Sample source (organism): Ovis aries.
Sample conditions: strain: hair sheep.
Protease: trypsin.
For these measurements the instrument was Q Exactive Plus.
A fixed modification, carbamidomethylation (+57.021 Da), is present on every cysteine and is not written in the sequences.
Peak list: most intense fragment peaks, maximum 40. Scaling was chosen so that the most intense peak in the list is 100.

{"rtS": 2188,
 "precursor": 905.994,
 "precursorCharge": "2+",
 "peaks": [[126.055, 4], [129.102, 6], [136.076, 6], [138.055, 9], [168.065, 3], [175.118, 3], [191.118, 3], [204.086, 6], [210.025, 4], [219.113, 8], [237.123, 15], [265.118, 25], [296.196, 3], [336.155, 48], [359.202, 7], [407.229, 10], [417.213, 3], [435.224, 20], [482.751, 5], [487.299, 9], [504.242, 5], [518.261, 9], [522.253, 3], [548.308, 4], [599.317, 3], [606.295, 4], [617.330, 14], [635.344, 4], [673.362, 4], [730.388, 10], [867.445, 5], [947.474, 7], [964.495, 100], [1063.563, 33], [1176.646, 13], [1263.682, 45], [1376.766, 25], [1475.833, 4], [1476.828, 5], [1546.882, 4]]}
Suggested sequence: TYAVISIVPHGGEKPSR
Assignment confidence: very high
Modified residues: none | Monoisotopic mass: 1809.9737 Da | Precursor neutral mass: 1809.973 Da | Stretches of unproven order: T1-Y2, G12-E13, P15-S16
Fragment annotation:
m/z 964.495: y_9
m/z 336.155: b_3
m/z 1263.682: y_12
m/z 1063.563: y_10
m/z 265.118: b_2
m/z 1376.766: y_13
m/z 435.224: b_4
m/z 237.123: a_2
m/z 617.330: b_6-H2O
m/z 1176.646: y_11
m/z 730.388: y_7
m/z 407.229: a_4
m/z 487.299: y_4
m/z 947.474: y_9-NH3
m/z 359.202: y_3
m/z 136.076: imm Y
m/z 482.751: y_9++
m/z 867.445: y_8
m/z 1476.828: y_14 iso1
m/z 635.344: b_6
m/z 606.295: int(PHGGEK)
m/z 673.362: y_6
m/z 1475.833: y_14
m/z 548.308: b_5
m/z 1546.882: y_15
m/z 175.118: y_1
m/z 417.213: b_4-H2O
m/z 599.317: y_5-NH3